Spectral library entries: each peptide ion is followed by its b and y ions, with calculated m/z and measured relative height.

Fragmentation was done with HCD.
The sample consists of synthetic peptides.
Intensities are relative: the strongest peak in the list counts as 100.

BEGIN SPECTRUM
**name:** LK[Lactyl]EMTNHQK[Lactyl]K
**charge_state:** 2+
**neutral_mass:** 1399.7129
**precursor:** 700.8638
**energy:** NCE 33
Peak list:
147.113|11 <y1+>
314.207|59 <b2+>
347.229|18 <y2+>
443.250|37 <b3+>
475.287|16 <y3+>
544.264|8 <y8++>
612.346|17 <y4+>
644.322|49 <y9++>
726.389|9 <y5+>
827.437|29 <y6+>
958.477|51 <y7+>
1087.520|100 <y8+>
END SPECTRUM

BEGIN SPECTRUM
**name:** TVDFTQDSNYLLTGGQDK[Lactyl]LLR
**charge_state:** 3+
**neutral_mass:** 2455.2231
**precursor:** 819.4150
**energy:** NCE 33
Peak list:
175.119|45 <y1+>
201.123|21 <b2+>
288.203|13 <y2+>
316.150|21 <b3+>
401.287|10 <y3+>
422.748|2 <y6++>
451.259|3 <y7++>
463.219|5 <b4+>
479.769|2 <y8++>
530.293|5 <y9++>
601.403|24 <y4+>
692.325|3 <b6+>
716.430|17 <y5+>
807.352|6 <b7+>
844.489|9 <y6+>
894.384|2 <b8+>
901.510|31 <y7+>
958.532|87 <y8+>
1008.427|11 <b9+>
1059.579|100 <y9+>
1171.490|24 <b10+>
1172.663|55 <y10+>
1285.747|12 <y11+>
END SPECTRUM

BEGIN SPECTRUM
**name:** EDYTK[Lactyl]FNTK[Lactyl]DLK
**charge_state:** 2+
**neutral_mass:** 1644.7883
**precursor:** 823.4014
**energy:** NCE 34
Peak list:
147.113|32 <y1+>
245.077|38 <b2+>
260.197|29 <y2+>
375.224|19 <y3+>
676.388|28 <y5+>
790.430|46 <y6+>
937.499|100 <y7+>
1137.615|45 <y8+>
1238.663|24 <y9+>
END SPECTRUM

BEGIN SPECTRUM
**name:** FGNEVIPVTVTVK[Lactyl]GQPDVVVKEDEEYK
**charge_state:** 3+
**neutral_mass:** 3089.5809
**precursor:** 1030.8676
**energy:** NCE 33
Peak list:
147.113|21 <y1+>
205.097|12 <b2+>
310.176|19 <y2+>
319.140|34 <b3+>
439.219|8 <y3+>
448.183|54 <b4+>
547.251|32 <b5+>
568.261|13 <y4+>
660.335|20 <b6+>
683.288|11 <y5+>
812.331|17 <y6+>
917.957|8 <y15++>
940.426|34 <y7+>
967.491|10 <y16++>
1039.494|30 <y8+>
1067.549|13 <y18++>
1118.073|12 <y19++>
1138.563|13 <y9+>
1216.134|46 <y21++>
1237.631|16 <y10+>
1322.210|15 <y23++>
1449.711|100 <y12+>
1577.769|8 <y13+>
1634.791|57 <y14+>
1834.907|27 <y15+>
1933.975|9 <y16+>
END SPECTRUM

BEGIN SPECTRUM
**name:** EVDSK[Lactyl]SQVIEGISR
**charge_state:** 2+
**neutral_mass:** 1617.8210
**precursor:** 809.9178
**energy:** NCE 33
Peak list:
175.119|18 <y1+>
229.118|9 <b2+>
262.151|16 <y2+>
344.145|3 <b3+>
375.235|5 <y3+>
432.257|36 <y4+>
561.299|32 <y5+>
594.833|2 <y10++>
631.293|3 <b5+>
674.383|44 <y6+>
718.325|2 <b6+>
773.452|30 <y7+>
846.384|3 <b7+>
901.510|29 <y8+>
988.542|100 <y9+>
1188.658|16 <y10+>
1275.690|15 <y11+>
1390.717|23 <y12+>
END SPECTRUM

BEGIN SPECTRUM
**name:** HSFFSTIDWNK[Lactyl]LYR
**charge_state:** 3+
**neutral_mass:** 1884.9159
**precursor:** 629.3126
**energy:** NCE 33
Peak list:
175.119|42 <y1+>
225.098|36 <b2+>
338.182|55 <y2+>
354.161|8 <b6++>
372.167|24 <b3+>
451.266|39 <y3+>
476.256|5 <y6++>
519.235|31 <b4+>
606.267|12 <b5+>
651.382|50 <y4+>
707.315|27 <b6+>
718.336|5 <b11++>
765.425|80 <y5+>
820.399|5 <b7+>
935.426|40 <b8+>
951.505|63 <y6+>
1066.532|100 <y7+>
1121.505|2 <b9+>
1179.616|10 <y8+>
1235.548|6 <b10+>
END SPECTRUM

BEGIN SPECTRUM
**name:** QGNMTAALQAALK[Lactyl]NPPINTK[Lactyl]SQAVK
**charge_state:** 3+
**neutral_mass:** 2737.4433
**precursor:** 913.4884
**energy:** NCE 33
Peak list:
147.113|11 <y1+>
186.087|3 <b2+>
246.181|5 <y2+>
300.130|6 <b3+>
317.218|5 <y3+>
431.171|2 <b4+>
445.277|3 <y4+>
532.218|2 <b5+>
532.309|10 <y5+>
579.330|8 <y10++>
603.255|3 <b6+>
627.856|81 <y11++>
674.293|10 <b7+>
684.878|1 <y12++>
732.425|6 <y6+>
787.377|6 <b8+>
833.473|6 <y7+>
896.475|1 <b17++>
915.435|6 <b9+>
947.516|15 <y8+>
986.472|8 <b10+>
1057.510|14 <b11+>
1060.600|5 <y9+>
1157.652|34 <y10+>
1170.594|12 <b12+>
1254.705|100 <y11+>
1368.748|24 <y12+>
1370.710|7 <b13+>
1484.753|4 <b14+>
1568.864|5 <y13+>
1681.948|1 <y14+>
END SPECTRUM

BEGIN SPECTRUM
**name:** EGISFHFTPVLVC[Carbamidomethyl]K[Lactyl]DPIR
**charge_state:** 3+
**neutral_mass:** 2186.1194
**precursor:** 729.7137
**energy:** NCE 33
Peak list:
175.119|54 <y1+>
187.071|4 <b2+>
288.203|5 <y2+>
350.703|4 <y5++>
385.256|100 <y3+>
387.187|4 <b4+>
460.219|4 <b8++>
500.283|28 <y4+>
558.280|3 <b10++>
700.399|40 <y5+>
818.383|36 <b7+>
919.431|29 <b8+>
1072.582|22 <y8+>
1115.552|45 <b10+>
1228.636|24 <b11+>
1327.704|8 <b12+>
END SPECTRUM

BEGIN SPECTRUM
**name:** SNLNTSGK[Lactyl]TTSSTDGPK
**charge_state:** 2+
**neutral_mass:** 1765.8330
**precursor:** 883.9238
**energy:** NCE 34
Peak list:
147.113|6 <y1+>
202.082|100 <b2+>
244.166|12 <y2+>
301.187|62 <y3+>
315.166|20 <b3+>
416.214|18 <y4+>
429.209|4 <b4+>
517.262|18 <y5+>
530.257|5 <b5+>
547.272|3 <y10++>
604.294|19 <y6+>
617.289|3 <b6+>
674.310|2 <b7+>
691.326|32 <y7+>
733.834|2 <b14++>
792.373|41 <y8+>
893.421|78 <y9+>
1093.537|21 <y10+>
1150.559|61 <y11+>
1237.591|58 <y12+>
1338.638|40 <y13+>
1452.681|19 <y14+>
1565.765|3 <y15+>
END SPECTRUM

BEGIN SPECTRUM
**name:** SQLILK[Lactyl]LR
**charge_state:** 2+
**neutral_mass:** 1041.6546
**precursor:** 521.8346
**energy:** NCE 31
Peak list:
175.119|61 <y1+>
216.098|100 <b2+>
288.203|18 <y2+>
301.205|5 <y4++>
329.182|36 <b3+>
442.266|12 <b4+>
488.319|19 <y3+>
601.403|67 <y4+>
714.487|72 <y5+>
827.571|71 <y6+>
END SPECTRUM

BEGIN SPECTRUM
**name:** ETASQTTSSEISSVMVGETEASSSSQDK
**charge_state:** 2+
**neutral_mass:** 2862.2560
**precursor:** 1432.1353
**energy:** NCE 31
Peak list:
147.113|1 <y1+>
231.098|5 <b2+>
262.140|8 <y2+>
302.135|4 <b3+>
389.167|3 <b4+>
390.198|6 <y3+>
477.230|27 <y4+>
517.225|7 <b5+>
564.262|18 <y5+>
618.273|9 <b6+>
651.294|25 <y6+>
719.321|4 <b7+>
728.317|1 <y14++>
738.326|39 <y7+>
806.353|7 <b8+>
809.364|37 <y8+>
893.385|9 <b9+>
921.425|1 <y18++>
938.406|13 <y9+>
1022.427|17 <b10+>
1039.454|15 <y10+>
1135.511|7 <b11+>
1168.496|7 <y11+>
1174.026|3 <y23++>
1222.543|9 <b12+>
1225.518|100 <y12+>
1281.572|1 <y25++>
1309.575|1 <b13+>
1324.586|24 <y13+>
1408.644|3 <b14+>
1455.627|36 <y14+>
1554.695|7 <y15+>
1641.727|8 <y16+>
1728.759|14 <y17+>
1841.843|6 <y18+>
1970.886|1 <y19+>
END SPECTRUM